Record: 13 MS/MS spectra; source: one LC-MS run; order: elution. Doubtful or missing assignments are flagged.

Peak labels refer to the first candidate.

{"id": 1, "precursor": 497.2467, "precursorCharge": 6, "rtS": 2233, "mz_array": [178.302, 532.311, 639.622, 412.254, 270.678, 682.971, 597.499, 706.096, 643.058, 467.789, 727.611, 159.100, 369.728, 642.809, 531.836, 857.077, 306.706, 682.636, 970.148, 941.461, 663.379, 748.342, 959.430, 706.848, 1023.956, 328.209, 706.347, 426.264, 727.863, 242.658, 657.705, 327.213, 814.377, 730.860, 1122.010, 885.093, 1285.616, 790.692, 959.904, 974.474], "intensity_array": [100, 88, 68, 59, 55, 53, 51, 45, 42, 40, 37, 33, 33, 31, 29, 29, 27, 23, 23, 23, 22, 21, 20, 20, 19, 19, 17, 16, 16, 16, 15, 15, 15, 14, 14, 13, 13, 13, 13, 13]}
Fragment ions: none made
First choice: no reliable match

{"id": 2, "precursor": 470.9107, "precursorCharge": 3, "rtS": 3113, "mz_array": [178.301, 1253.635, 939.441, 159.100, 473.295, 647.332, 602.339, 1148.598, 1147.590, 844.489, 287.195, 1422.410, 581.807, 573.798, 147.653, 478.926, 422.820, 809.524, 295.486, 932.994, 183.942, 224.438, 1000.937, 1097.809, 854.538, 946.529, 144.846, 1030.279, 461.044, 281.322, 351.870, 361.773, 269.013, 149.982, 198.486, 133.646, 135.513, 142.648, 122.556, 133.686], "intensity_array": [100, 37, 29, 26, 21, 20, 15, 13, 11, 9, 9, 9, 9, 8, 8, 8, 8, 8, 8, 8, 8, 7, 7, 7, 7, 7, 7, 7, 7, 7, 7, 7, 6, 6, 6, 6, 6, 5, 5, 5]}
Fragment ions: {"y8": 946.529, "z1 +R": 159.100, "z2 +K": 287.195, "z4 +SV": 473.295, "z5 +E": 602.339, "z10²⁺": 573.798, "z11²⁺ +F": 647.332, "c8": 939.441, "c11 +SVK": 1253.635, "z7+H": 844.489, "z10+H": 1147.590, "z10+H isotope": 1148.598}
First choice: TFESSQIESVKR
Estimated confidence: 99%

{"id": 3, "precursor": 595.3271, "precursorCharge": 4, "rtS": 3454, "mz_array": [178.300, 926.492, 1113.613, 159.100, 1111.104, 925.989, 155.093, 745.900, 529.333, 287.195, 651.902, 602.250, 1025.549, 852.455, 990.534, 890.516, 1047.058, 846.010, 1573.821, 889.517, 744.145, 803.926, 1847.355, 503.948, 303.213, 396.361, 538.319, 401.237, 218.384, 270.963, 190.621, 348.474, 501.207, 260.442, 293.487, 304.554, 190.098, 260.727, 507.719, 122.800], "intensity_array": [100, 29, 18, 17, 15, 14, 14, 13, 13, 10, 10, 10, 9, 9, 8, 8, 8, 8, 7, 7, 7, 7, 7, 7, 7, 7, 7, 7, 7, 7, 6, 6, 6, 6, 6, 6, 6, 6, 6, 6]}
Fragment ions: none made
First choice: no peptide assigned

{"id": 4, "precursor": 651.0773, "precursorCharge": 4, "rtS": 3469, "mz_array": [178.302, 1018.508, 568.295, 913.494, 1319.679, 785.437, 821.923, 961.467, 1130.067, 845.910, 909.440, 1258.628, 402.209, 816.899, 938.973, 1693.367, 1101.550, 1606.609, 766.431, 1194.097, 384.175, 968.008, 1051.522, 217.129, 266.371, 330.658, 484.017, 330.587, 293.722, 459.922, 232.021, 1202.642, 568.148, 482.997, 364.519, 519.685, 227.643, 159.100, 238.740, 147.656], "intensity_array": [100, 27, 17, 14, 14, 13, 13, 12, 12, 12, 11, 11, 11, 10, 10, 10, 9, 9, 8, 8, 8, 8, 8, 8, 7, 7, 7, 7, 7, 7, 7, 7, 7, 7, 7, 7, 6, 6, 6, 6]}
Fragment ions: {"z1 +R": 159.100, "z5": 568.295, "z15²⁺": 816.899, "z17²⁺ +QG": 909.440, "z19²⁺ +QR": 1051.522, "c2 +AQ": 217.129, "c4 +QG": 402.209, "c7 +VQR": 785.437, "c8 +Q": 913.494, "c12": 1319.679, "c15²⁺ +SVH": 821.923, "c17²⁺ +AY": 938.973, "z9+H": 961.467}
First choice: AQQGVQRQGVSYSVHAYTGQPSPR
Estimated confidence: 90%

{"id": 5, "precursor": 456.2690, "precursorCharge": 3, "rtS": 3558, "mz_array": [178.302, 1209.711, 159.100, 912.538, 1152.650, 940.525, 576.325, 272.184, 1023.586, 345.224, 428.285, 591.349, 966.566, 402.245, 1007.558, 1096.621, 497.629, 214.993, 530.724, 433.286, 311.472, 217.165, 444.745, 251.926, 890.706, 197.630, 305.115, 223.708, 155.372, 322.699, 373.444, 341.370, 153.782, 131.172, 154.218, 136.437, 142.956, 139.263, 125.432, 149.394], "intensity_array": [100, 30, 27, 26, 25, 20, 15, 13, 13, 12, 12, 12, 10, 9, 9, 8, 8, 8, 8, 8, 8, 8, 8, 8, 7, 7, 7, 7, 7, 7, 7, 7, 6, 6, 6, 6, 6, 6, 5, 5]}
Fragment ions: {"z1 +R": 159.100, "z2 +I": 272.184, "z3 +R": 428.285, "z4 +Y": 591.349, "z7 +YVI": 966.566, "z8 +G": 1023.586, "z9²⁺ +Q": 576.325, "c2 +AK": 217.165, "c3 +Q": 345.224, "c4 +G": 402.245, "c8": 940.525, "c9 +R": 1096.621, "c10 +I": 1209.711, "z9+H": 1152.650}
First choice: AKQGYVIYRIR
Estimated confidence: 99%

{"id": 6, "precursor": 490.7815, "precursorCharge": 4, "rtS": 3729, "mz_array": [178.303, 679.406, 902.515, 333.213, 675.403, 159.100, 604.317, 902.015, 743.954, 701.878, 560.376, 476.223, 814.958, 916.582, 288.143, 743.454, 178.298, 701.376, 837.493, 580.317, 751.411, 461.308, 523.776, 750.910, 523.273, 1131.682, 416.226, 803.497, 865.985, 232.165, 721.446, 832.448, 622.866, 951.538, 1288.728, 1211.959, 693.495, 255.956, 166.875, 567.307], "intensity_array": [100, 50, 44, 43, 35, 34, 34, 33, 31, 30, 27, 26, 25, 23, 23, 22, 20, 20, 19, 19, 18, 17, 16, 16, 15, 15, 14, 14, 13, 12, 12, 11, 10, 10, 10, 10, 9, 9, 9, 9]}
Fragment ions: {"z1 +R": 159.100, "z2 +E": 288.143, "z4 +ST": 476.223, "z5 +K": 604.317, "z7²⁺ +NI": 416.226, "z9²⁺ +DV": 523.273, "z12²⁺ +DKL": 701.376, "z13²⁺ +V": 750.910, "z14²⁺ +K": 814.958, "c2 +LT": 232.165, "c3 +T": 333.213, "c4 +K": 461.308, "c5 +V": 560.376, "c6 +D": 675.403, "c7 +K": 803.497, "c8 +L": 916.582, "c11²⁺ +DVN": 622.866, "c12²⁺ +I": 679.406, "c13²⁺ +K": 743.454, "c15²⁺ +ST": 837.493, "c16²⁺ +E": 902.015, "z7+H": 832.448, "z9²⁺ isotope": 523.776, "z12²⁺ isotope": 701.878, "c13²⁺ isotope": 743.954, "z13²⁺ isotope": 751.411, "c16²⁺ isotope": 902.515}
First choice: LTTKVDKLDVNIKSTER
Estimated confidence: 99%

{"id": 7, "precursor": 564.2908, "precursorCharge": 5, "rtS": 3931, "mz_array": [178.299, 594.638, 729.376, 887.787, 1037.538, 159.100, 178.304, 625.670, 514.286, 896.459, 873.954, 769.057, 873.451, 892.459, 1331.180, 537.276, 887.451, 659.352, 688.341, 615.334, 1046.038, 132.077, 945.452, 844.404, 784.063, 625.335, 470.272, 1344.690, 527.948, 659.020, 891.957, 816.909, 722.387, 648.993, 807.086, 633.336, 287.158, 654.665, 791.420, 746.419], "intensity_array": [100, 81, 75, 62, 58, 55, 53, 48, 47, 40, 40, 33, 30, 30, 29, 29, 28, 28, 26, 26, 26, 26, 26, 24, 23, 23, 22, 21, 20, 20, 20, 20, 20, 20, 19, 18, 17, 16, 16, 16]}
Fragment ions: {"z1 +R": 159.100, "z2 +Q": 287.158, "z4 +LN": 514.286, "z5 +T": 615.334, "z6 +N": 729.376, "z7 +D": 844.404, "z8 +T": 945.452, "z9²⁺ +K": 537.276, "z12²⁺ +KEL": 722.387, "z15³⁺ +SNH": 594.638, "z16³⁺ +Y": 648.993, "z22³⁺": 896.459, "c1 +N": 132.077, "c4 +QPI": 470.272, "c5 +Y": 633.336, "c6 +I": 746.419, "c8 +QY": 1037.538, "c11²⁺ +SNH": 688.341, "c13²⁺ +KE": 816.909, "c14²⁺ +L": 873.451, "c15³⁺ +K": 625.335, "c16³⁺ +T": 659.020, "c19³⁺ +DNT": 769.057, "c22³⁺ +LNQ": 887.451, "c15³⁺ isotope": 625.670, "c16³⁺ isotope": 659.352, "c14²⁺ isotope": 873.954, "c22³⁺ isotope": 887.787}
First choice: NQPIYIQYSNHKELKTDNTLNQR
Estimated confidence: 99%

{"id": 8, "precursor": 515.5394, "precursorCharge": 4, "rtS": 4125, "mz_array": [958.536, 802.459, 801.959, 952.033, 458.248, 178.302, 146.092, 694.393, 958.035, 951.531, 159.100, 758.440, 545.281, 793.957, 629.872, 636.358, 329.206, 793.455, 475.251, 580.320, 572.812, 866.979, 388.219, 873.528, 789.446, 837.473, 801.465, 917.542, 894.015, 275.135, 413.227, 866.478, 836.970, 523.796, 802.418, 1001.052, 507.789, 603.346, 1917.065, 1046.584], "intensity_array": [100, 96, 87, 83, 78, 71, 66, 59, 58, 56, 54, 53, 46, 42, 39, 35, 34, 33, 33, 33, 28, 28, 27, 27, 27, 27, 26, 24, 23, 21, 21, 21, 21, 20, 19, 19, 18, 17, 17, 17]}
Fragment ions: {"z1 +R": 159.100, "z3 +AV": 329.206, "z4 +E": 458.248, "z5 +S": 545.281, "z7 +EK": 802.418, "z9²⁺ +LV": 507.789, "z11²⁺ +KE": 636.358, "z14²⁺ +KVS": 793.455, "z15²⁺ +S": 836.970, "z17²⁺ +EL": 958.035, "c1 +Q": 146.092, "c2 +E": 275.135, "c3 +L": 388.219, "c4 +S": 475.251, "c5 +K": 603.346, "c7 +VS": 789.446, "c8 +K": 917.542, "c9 +E": 1046.584, "c9²⁺": 523.796, "c11²⁺ +LV": 629.872, "c12²⁺ +E": 694.393, "c13²⁺ +K": 758.440, "c14²⁺ +S": 801.959, "c15²⁺ +E": 866.478, "c17²⁺ +AV": 951.531, "z14²⁺ isotope": 793.957, "c14²⁺ isotope": 802.459, "z15²⁺ isotope": 837.473, "c15²⁺ isotope": 866.979, "c17²⁺ isotope": 952.033, "z17²⁺ isotope": 958.536}
First choice: QELSKVSKELVEKSEAVR
Estimated confidence: 99%

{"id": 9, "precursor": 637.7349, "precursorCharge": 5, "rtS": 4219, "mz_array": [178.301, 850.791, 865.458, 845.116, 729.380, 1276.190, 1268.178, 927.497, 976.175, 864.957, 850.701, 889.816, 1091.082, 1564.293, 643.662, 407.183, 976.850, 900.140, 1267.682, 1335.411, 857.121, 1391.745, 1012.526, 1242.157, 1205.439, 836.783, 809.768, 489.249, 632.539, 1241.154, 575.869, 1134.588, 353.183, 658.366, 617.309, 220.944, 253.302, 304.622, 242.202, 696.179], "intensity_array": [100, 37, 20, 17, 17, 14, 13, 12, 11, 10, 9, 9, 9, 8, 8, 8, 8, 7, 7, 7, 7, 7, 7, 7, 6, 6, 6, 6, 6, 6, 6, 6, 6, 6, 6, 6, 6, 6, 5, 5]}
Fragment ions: none made
First choice: no reliable match

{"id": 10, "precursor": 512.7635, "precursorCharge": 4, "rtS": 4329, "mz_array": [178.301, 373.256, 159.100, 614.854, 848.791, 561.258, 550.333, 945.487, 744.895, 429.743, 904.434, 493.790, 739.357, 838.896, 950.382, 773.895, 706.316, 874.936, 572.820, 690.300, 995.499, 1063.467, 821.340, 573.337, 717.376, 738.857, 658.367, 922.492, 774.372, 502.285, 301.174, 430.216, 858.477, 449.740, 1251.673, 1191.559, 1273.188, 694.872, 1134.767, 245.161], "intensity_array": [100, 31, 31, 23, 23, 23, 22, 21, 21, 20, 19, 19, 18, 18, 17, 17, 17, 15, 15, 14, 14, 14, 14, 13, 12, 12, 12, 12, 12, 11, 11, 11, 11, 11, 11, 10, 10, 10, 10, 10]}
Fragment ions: {"y6": 706.316, "z1 +R": 159.100, "z3 +AA": 301.174, "z4 +E": 430.216, "z5 +M": 561.258, "z6 +E": 690.300, "z7 +M": 821.340, "z8 +E": 950.382, "z9 +L": 1063.467, "z10 +K": 1191.559, "z12²⁺ +RE": 738.857, "z13²⁺ +A": 774.372, "z14²⁺ +E": 838.896, "c2 +NI": 245.161, "c3 +K": 373.256, "c5 +EA": 573.337, "c7 +RE": 858.477, "c7²⁺": 429.743, "c8²⁺ +K": 493.790, "c9²⁺ +L": 550.333, "c10²⁺ +E": 614.854, "c12²⁺ +ME": 744.895, "c14²⁺ +ME": 874.936, "z12²⁺ isotope": 739.357}
First choice: NIKEAREKLEMEMEAAR
Estimated confidence: 99%

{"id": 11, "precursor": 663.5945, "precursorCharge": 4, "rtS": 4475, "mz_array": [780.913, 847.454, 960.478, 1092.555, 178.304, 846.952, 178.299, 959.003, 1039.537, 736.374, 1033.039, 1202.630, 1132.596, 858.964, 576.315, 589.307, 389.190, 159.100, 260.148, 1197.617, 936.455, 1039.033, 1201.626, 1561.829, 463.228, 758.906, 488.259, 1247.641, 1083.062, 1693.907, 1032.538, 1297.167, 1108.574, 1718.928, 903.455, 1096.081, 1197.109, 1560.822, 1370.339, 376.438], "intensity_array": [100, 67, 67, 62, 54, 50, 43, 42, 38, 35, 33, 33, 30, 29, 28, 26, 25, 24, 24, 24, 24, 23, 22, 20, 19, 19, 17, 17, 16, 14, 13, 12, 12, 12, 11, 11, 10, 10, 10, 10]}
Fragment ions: {"y9": 1108.574, "z1 +R": 159.100, "z2 +T": 260.148, "z3 +E": 389.190, "z4 +V": 488.259, "z5 +T": 589.307, "z6 +F": 736.374, "z8 +AE": 936.455, "z9 +R": 1092.555, "z14²⁺": 846.952, "z18²⁺": 1039.033, "c5": 463.228, "c6 +I": 576.315, "c9 +EPT": 903.455, "c10 +G": 960.478, "c15": 1560.822, "c15²⁺": 780.913, "c16²⁺ +R": 858.964, "c18²⁺ +AE": 959.003, "c19²⁺ +F": 1032.538, "c20²⁺ +T": 1083.062, "c21²⁺ +V": 1132.596, "c22²⁺ +E": 1197.109, "c23²⁺ +T": 1247.641, "z14+H": 1693.907, "z14²⁺ isotope": 847.454, "z18²⁺ isotope": 1039.537, "c22²⁺ isotope": 1197.617}
First choice: AYGPGIEPTGNMVKKRAEFTVETR
Estimated confidence: 99%

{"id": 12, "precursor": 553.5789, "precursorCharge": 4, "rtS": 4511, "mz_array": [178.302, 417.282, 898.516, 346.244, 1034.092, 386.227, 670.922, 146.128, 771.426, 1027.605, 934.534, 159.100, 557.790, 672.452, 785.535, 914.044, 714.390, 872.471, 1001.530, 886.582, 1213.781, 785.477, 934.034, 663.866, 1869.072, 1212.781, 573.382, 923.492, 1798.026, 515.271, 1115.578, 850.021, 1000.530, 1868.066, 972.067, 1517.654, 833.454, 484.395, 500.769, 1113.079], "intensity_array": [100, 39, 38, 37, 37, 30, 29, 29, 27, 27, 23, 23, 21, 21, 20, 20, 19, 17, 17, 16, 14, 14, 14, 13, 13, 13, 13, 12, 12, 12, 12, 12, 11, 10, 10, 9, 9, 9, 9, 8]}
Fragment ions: {"z1 +R": 159.100, "z3 +NL": 386.227, "z4 +E": 515.271, "z6 +QK": 771.426, "z7 +T": 872.471, "z8 +Q": 1000.530, "z8²⁺": 500.769, "z9²⁺ +N": 557.790, "z11²⁺ +VI": 663.866, "z12²⁺ +T": 714.390, "z15²⁺ +RVL": 898.516, "z16²⁺ +A": 934.034, "z18²⁺ +SI": 1034.092, "c1 +K": 146.128, "c3 +SI": 346.244, "c4 +A": 417.282, "c5 +R": 573.382, "c6 +V": 672.452, "c7 +L": 785.535, "c8 +T": 886.582, "c11 +VIN": 1212.781, "c12²⁺ +Q": 670.922, "c14²⁺ +TQ": 785.477, "c16²⁺ +KE": 914.044, "c18²⁺ +NL": 1027.605, "z9+H": 1115.578, "z16+H": 1868.066, "z16²⁺ isotope": 934.534, "c11 isotope": 1213.781, "z16+H isotope": 1869.072}
First choice: KSIARVLTVINQTQKENLR
Estimated confidence: 99%

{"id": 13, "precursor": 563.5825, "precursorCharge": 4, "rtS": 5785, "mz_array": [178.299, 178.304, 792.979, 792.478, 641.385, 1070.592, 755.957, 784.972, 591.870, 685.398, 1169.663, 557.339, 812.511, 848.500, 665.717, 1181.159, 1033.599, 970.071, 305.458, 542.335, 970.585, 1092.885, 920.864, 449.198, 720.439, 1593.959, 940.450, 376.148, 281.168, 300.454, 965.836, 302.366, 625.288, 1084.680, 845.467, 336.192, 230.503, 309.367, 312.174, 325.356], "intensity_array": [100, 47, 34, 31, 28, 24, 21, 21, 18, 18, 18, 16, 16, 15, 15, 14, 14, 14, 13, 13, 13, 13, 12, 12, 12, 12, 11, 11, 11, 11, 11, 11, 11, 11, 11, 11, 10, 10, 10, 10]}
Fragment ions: {"z7": 812.511, "z9 +AS": 970.585, "z10²⁺ +L": 542.335, "z11²⁺ +V": 591.870, "z13²⁺ +KE": 720.439, "z14²⁺ +A": 755.957, "z16²⁺ +QG": 848.500, "c6": 557.339, "c7 +Q": 685.398, "c11": 1070.592, "c12 +V": 1169.663}
First choice: VAGAQIQGAKEVLASDLVVKVR
Estimated confidence: 90%

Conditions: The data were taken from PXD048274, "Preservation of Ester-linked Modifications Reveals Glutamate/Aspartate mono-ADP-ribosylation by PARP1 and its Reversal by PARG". Source organism: Homo sapiens. Conditions of this sample: strain: U2OS; material: cells; genotype: HPF1 knockout; treatment: hydrogen peroxide; dose: 2 mM; time: 10 min; extract: nuclear soluble fraction, mono-ADP-ribose peptide enrichment. Protease: trypsin. Tandem mass spectra were obtained on Orbitrap Fusion Lumos by means of ETD fragmentation.